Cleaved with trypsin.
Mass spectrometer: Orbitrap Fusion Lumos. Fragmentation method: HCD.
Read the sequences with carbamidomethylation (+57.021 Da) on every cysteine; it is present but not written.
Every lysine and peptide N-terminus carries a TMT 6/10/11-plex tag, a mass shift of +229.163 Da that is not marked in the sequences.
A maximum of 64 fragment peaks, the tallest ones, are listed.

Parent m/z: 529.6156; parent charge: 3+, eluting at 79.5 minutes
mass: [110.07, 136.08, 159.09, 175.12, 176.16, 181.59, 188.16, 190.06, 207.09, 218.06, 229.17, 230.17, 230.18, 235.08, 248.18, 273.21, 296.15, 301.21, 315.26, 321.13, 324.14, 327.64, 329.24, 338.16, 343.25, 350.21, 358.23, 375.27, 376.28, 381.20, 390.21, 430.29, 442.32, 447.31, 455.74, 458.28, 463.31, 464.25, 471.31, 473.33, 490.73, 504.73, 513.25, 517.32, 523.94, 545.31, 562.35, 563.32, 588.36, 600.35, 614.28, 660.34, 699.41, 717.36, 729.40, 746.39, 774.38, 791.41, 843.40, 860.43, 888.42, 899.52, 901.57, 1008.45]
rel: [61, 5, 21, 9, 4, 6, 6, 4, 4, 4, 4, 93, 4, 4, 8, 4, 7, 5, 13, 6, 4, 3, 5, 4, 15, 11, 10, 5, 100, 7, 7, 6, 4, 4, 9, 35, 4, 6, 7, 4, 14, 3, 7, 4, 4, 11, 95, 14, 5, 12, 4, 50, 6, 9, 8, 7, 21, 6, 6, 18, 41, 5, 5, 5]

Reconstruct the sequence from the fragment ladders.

The neutral mass of the precursor (m/z 529.6156, 3+) is 1585.825 Da.

y ions read from the C-terminal end; the starting point is water plus a proton (19.018):
y1 376.28: +357.26 = K(+229.16)
y2 562.35: +186.07 = W
y3 699.41: +137.06 = H
Difference between MH+ and the last y ion: 887.42 = an open gap

The b ions, taken from the N-terminus, build up from a proton (1.007):
b1 343.25: +342.24 = L/I with the terminal +229.16
b2 458.28: +115.03 = D
b3 545.31: +87.03 = S
b4 660.34: +115.03 = tentatively D
b5 717.36: +57.02 = G
b6 774.38: +57.02 = G
b7 888.42: +114.04 = N
From the last b ion to the whole peptide (MH+ - H2O): 680.40 = an open gap

Reading, N- to C-terminus: LDS[115.03 Da]GGNHWK (unresolved stretches are given as masses). L is written for L/I.

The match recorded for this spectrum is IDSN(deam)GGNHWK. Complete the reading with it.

N(deam) weighs 115.027, for the gap of 115.03.
Whole peptide: calculated 1585.825 Da, measured 1585.825.

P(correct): 99%
Annotated peaks: y1 376.28, y2 562.35, tag ion 230.17, immonium H 110.07, b4 660.34, b7 888.42, b2 458.28, b6 774.38, immonium W 159.09, a7 860.43, b1 343.25, a1 315.26, b3 545.31, y3++ 350.21, y6-NH3++ 455.74, b5 717.36, a6 746.39, internal-HW-CO 296.15, b8++ 513.25, y3 699.41, a2 430.29, y6++ 464.25, b8-NH3 1008.45, prec-NH3+++ 523.94, internal-HW 324.14, a3 517.32, y9-NH3++ 614.28, b8-NH3++ 504.73